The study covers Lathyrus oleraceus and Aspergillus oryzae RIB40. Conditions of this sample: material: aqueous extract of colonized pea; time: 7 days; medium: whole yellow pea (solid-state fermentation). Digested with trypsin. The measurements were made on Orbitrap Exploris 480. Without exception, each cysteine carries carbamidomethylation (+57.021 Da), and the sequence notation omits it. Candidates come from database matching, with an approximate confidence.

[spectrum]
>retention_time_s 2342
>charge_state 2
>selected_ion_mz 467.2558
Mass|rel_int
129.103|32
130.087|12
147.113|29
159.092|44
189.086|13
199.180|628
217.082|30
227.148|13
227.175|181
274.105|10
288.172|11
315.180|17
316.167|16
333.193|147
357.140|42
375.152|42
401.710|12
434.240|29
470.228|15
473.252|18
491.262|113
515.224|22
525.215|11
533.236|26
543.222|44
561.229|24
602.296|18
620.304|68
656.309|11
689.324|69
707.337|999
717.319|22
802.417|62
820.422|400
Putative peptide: ILSEGTWK [almost certain]
Modified residues: none
Calculated monoisotopic mass: 932.4967 Da
Mass error: +0.3 ppm
Intensity explained: 93%
Bonds covered: 7 of 7
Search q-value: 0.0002
Protein match: SspA (sspA, C5H8J4)
Protein's organism: Aspergillus oryzae
Measured neutral mass: 932.497 Da
Stretches of unproven order: none
What each peak is: y1-H2O (129.10) | y1-NH3 (130.09) | y1 (147.11) | Imm-W (159.09) | internal SE-CO (189.09) | a2 (199.18) | internal SE (217.08) | b2 (227.18) | internal SEG (274.11) | y2-H2O (315.18) | y2-NH3 (316.17) | y2 (333.19) | internal SEGT (375.15) | y7-H2O 2+ (401.71) | y3 (434.24) | y4-H2O (473.25) | y4 (491.26) | y5-H2O (602.30) | y5 (620.30) | y6-H2O (689.32) | y6 (707.34) | y7-H2O (802.42) | y7 (820.42)